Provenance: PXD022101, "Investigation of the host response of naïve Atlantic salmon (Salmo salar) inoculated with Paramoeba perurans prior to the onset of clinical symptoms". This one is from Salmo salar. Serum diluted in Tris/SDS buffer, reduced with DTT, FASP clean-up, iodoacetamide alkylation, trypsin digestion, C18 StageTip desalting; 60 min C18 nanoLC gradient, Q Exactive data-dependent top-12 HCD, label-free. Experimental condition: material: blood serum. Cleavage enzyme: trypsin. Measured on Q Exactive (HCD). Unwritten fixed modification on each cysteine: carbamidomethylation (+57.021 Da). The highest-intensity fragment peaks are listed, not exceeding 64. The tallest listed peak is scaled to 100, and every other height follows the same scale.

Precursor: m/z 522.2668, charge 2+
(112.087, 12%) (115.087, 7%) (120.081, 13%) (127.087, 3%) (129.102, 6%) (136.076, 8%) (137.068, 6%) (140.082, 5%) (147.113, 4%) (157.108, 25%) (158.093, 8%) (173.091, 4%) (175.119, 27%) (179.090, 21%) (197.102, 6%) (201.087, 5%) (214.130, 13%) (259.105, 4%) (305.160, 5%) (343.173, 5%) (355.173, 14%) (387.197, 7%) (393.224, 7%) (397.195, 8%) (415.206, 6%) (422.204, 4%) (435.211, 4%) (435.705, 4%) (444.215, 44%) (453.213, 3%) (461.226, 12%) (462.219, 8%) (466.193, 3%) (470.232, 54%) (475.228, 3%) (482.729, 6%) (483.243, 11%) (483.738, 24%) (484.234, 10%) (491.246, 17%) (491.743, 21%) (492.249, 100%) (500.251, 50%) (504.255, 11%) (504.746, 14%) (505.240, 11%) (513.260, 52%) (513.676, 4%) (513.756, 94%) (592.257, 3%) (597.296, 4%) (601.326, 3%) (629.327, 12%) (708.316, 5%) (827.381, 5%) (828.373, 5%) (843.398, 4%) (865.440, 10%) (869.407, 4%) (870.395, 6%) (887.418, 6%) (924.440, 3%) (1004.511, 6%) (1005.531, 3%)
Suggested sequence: RTELEAFR and a sodium ion in place of a proton (+21.982 Da), position not fixed by the fragments
Match confidence: fairly confident
Close rivals: -
Source protein: Apolipoprotein A-I (APOA1, B5XBH3) | Protein positions: 151-158 | Species: Salmo salar | Precursor neutral mass: 1042.519 Da
Peak assignments:
513.756  precursor-NH3²⁺
513.260  precursor-H2O²⁺
444.215  y7²⁺
175.119  y1
157.108  y1-H2O
120.081  imm(F)
112.087  imm(R-NH3)
158.093  y1-NH3
393.224  y3
387.197  b3
870.395  y7-NH3
887.418  y7
305.160  y2-NH3
435.211  b7²⁺
869.407  b7
435.705  y7-NH3²⁺